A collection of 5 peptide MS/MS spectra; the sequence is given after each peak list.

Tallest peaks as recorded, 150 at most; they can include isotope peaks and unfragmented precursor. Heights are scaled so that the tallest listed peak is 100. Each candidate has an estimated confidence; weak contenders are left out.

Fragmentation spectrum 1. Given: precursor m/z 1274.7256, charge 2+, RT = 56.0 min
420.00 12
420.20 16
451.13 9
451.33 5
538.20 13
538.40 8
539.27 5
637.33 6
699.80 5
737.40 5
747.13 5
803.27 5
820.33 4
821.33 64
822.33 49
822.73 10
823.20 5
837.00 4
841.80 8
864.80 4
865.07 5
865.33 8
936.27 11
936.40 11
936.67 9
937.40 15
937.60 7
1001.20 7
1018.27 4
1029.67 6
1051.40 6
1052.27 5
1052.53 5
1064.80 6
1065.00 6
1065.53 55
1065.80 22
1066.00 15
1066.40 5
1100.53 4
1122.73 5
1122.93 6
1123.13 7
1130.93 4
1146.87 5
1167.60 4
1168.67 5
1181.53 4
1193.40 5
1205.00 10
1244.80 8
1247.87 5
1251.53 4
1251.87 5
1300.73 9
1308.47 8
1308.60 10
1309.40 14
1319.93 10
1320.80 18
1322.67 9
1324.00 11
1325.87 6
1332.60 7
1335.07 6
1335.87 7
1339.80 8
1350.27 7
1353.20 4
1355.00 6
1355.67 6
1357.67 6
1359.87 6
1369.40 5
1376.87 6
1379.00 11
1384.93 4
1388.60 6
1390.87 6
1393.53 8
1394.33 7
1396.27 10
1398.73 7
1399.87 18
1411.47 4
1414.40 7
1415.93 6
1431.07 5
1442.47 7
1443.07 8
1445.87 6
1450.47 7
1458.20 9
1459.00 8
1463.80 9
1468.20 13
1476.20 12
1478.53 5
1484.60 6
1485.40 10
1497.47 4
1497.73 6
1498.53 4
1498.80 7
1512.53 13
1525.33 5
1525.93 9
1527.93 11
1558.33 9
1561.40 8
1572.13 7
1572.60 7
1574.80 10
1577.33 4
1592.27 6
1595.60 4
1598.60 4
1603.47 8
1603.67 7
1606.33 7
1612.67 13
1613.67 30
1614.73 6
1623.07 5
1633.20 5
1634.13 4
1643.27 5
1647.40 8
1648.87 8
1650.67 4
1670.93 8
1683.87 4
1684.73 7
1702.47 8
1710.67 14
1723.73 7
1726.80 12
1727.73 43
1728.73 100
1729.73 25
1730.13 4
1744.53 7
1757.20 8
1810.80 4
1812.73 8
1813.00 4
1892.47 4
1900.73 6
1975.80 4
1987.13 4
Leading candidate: (+304.21)-N(+0.98)GFIQSLK(+304.21)DDPSVSK(+304.21)
Conf.: confident
Molecular formula: C95[13C]21H189N21[15N]6O35; Monoisotopic mass: 2547.4366 Da; Share of listed intensity explained: 19%
What each peak is: 420.20 -> b1, 451.13 -> y1, 538.20 -> y2, 637.33 -> y3, 737.40 -> b4, 821.33 -> y5, 865.33 -> b5, 936.27 -> y6, 1051.40 -> y7, 1065.53 -> b7, 1497.73 -> b8, 1612.67 -> b9, 1683.87 -> y10, 1710.67 -> b10-17, 1727.73 -> b10

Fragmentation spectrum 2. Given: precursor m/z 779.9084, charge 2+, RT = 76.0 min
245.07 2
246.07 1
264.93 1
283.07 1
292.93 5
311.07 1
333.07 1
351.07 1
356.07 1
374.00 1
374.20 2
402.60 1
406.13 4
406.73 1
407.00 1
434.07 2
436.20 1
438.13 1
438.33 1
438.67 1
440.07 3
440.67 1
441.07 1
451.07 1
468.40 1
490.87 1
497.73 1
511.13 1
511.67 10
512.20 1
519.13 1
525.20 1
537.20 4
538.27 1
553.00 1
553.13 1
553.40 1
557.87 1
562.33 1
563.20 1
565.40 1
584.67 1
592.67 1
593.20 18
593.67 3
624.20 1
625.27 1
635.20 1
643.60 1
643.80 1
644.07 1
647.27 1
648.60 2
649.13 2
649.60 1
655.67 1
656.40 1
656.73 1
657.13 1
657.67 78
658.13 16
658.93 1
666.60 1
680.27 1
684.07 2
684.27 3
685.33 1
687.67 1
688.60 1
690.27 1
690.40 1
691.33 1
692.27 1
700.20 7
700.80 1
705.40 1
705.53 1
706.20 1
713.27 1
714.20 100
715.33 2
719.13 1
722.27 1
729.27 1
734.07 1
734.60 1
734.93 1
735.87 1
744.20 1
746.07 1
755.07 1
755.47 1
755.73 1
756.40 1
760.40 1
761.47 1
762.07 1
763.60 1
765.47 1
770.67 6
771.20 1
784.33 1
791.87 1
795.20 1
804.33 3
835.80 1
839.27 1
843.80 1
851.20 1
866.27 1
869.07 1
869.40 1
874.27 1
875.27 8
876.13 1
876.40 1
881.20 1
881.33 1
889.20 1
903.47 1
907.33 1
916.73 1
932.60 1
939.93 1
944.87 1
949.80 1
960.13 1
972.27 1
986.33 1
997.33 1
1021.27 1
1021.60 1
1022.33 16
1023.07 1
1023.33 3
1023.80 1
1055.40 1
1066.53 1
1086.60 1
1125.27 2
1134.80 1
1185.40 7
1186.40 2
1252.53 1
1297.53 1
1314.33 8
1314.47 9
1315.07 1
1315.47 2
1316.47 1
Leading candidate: (+304.21)-EQQNAFYEIL
Conf.: probable
Molecular formula: C65[13C]7H108N14[15N]2O22; Monoisotopic mass: 1557.8000 Da; Share of listed intensity explained: 16%
What each peak is: 406.13 -> a1, 537.20 -> y4, 538.27 -> y4 13C, 684.27 -> y5, 685.33 -> y5 13C, 770.67 -> precursor-18^2+, 804.33 -> b4, 875.27 -> b5, 876.13 -> b5 13C, 1022.33 -> b6, 1185.40 -> b7, 1186.40 -> b7 13C, 1314.47 -> b8

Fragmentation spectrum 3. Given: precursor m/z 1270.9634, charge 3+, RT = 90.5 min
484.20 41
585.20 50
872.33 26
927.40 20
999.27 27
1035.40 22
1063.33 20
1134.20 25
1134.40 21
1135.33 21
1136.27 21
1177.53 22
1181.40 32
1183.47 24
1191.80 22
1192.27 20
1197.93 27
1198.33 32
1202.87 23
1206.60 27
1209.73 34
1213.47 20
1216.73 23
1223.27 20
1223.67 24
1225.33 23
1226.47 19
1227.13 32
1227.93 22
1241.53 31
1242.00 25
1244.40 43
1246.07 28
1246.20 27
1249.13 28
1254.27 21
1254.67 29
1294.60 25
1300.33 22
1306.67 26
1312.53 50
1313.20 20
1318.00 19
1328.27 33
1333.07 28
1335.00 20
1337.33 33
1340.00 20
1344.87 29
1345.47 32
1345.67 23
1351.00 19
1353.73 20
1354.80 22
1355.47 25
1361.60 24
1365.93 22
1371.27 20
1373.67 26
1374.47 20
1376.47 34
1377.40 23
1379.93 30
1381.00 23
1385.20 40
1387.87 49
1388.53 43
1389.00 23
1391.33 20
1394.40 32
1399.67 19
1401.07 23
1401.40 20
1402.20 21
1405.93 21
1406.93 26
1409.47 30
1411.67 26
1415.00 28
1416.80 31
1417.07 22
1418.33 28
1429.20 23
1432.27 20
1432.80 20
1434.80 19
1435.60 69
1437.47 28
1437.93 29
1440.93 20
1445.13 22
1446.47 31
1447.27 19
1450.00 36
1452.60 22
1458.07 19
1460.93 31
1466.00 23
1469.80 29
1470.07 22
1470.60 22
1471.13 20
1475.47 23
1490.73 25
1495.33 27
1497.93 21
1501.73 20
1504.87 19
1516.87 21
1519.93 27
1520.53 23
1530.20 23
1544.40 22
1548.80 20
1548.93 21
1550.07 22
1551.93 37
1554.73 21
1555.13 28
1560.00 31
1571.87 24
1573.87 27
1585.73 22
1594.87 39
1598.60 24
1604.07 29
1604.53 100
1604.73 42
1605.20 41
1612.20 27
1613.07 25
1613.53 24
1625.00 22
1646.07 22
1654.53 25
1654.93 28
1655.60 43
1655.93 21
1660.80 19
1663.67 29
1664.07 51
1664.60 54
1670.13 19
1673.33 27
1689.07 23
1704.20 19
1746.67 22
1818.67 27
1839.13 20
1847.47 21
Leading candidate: (+304.21)-GK(+114.03)NQAFIEMNTEEAANTMVNYYTSVTPVLR picked at isotope +1
Conf.: probable
Molecular formula: C160[13C]7H262N40[15N]2O55S2; Monoisotopic mass: 3808.8613 Da; Share of listed intensity explained: 12%
What each peak is: 484.20 -> y4, 585.20 -> y5, 872.33 -> y8, 1035.40 -> y9, 1134.40 -> b17^2+, 1177.53 -> b7, 1198.33 -> y10, 1306.67 -> b20^2+ or b8, 1312.53 -> y11, 1373.67 -> y24^2+, 1387.87 -> b21^2+, 1411.67 -> y12, 1469.80 -> b22^2+, 1664.07 -> b26^2+

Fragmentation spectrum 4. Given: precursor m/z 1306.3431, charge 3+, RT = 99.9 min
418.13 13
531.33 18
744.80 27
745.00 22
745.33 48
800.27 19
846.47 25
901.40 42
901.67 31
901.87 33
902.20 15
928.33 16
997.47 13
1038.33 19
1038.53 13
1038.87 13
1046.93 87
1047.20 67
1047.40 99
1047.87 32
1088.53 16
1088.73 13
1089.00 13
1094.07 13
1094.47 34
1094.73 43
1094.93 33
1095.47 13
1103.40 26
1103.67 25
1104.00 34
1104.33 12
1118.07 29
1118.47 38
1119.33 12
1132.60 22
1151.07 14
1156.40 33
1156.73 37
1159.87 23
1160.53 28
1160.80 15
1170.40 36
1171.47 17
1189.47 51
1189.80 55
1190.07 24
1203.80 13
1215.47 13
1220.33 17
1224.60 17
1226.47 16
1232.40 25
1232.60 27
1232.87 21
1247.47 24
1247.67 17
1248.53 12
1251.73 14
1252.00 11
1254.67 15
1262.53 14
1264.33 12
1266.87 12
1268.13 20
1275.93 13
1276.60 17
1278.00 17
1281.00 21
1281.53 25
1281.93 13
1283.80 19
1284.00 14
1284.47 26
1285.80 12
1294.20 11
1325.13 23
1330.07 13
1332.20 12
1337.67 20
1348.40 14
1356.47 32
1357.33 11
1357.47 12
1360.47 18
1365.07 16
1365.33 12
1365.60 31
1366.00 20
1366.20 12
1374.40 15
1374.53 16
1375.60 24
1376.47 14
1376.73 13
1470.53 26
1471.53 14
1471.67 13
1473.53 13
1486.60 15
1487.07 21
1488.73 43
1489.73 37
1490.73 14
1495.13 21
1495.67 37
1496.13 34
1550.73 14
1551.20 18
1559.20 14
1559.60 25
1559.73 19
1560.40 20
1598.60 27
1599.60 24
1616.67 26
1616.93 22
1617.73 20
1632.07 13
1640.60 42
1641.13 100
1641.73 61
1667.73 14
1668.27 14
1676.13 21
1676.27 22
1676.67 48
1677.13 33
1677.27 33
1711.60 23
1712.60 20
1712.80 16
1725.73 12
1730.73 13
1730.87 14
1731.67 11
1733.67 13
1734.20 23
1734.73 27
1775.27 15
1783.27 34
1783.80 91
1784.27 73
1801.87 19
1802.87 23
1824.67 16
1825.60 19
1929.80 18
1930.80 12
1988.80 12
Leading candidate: (+304.21)-IITITGTQDQIQNAQYLLQNSVK(+114.03)QYADVEGF
Conf.: probable
Molecular formula: C168[13C]7H275N41[15N]2O58; Monoisotopic mass: 3916.0067 Da; Share of listed intensity explained: 31%
What each peak is: 418.13 -> b1, 531.33 -> b2, 745.33 -> b4, 800.27 -> y7, 846.47 -> b5, 928.33 -> y8, 1047.40 -> b16^2+, 1094.07 -> y18^2+, 1104.00 -> b17^2+, 1132.60 -> b8, 1151.07 -> y19^2+ or b18-18^2+, 1170.40 -> y9, 1171.47 -> y9 13C, 1247.67 -> b9, 1248.53 -> b9 13C, 1281.00 -> b20^2+, 1356.47 -> y11, 1357.33 -> y11 13C, 1374.40 -> b22^2+, 1375.60 -> b10, 1376.47 -> b10 13C, 1470.53 -> y12, 1471.53 -> y12 13C, 1488.73 -> b11, 1489.73 -> b11 13C, 1495.67 -> b23^2+, 1559.20 -> b24^2+, 1598.60 -> y13, 1599.60 -> y13 13C, 1616.93 -> b12, 1617.73 -> b12 13C, 1641.13 -> b25^2+, 1676.67 -> b26^2+, 1711.60 -> y14, 1712.60 -> y14 13C, 1730.87 -> b13, 1731.67 -> b13 13C, 1783.27 -> b28^2+, 1801.87 -> b14, 1802.87 -> b14 13C, 1824.67 -> y15, 1825.60 -> y15 13C

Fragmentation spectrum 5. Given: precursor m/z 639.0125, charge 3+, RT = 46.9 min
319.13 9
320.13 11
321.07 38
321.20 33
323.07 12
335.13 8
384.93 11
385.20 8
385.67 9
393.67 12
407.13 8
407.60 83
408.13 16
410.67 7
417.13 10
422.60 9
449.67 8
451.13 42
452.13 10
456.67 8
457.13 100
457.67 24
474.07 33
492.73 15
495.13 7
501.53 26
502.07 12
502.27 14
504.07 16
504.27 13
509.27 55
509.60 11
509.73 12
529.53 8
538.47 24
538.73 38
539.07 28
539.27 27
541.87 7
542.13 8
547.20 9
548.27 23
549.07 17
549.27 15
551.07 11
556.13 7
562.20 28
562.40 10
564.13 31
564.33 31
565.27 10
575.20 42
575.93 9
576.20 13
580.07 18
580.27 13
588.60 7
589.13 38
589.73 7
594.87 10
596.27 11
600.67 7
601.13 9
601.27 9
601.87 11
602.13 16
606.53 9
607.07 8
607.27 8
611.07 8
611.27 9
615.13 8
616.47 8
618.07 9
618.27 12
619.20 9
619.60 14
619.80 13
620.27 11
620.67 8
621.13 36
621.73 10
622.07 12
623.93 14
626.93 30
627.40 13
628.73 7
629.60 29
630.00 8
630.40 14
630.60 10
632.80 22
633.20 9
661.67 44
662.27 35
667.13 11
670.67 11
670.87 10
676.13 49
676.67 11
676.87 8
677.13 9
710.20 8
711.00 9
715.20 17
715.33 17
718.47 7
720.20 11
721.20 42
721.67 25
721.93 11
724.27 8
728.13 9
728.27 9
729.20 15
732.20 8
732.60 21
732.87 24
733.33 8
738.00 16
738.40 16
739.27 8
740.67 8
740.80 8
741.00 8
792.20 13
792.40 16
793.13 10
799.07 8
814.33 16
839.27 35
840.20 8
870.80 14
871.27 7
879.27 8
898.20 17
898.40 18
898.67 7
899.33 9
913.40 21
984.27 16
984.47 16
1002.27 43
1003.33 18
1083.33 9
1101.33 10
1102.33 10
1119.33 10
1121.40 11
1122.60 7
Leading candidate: (+304.21)-GAAPNVVYTYTGK(+114.03)R
Conf.: probable
Molecular formula: C80[13C]7H136N20[15N]2O26; Monoisotopic mass: 1914.0172 Da; Share of listed intensity explained: 24%
What each peak is: 417.13 -> y2, 457.13 -> b7^2+, 474.07 -> y3, 504.07 -> b3, 538.73 -> b8^2+, 542.13 -> y8-18^2+, 575.20 -> y4, 589.13 -> b9^2+, 600.67 -> y9^2+, 601.27 -> b4, 661.67 -> b10-18^2+, 670.87 -> b10^2+, 715.33 -> b5, 721.20 -> b11^2+, 740.80 -> b12-18^2+, 814.33 -> b6, 839.27 -> y6, 840.20 -> y6 13C, 870.80 -> b13^2+, 913.40 -> b7, 1002.27 -> y7, 1003.33 -> y7 13C, 1101.33 -> y8

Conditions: Taxonomy: Homo sapiens. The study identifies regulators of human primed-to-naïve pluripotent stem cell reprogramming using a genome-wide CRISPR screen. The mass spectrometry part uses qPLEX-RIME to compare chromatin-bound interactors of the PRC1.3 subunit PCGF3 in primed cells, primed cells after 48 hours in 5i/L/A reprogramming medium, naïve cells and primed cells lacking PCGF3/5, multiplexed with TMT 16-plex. Recorded for this sample: material: pluripotent stem cell chromatin; extract: anti-PCGF3+5 chromatin immunoprecipitation (RIME). The enzyme used for digestion was trypsin. Instrument used: Orbitrap Fusion Lumos. Fragmentation used: CID. Fragment masses are of low resolution, good to about 0.5 m/z.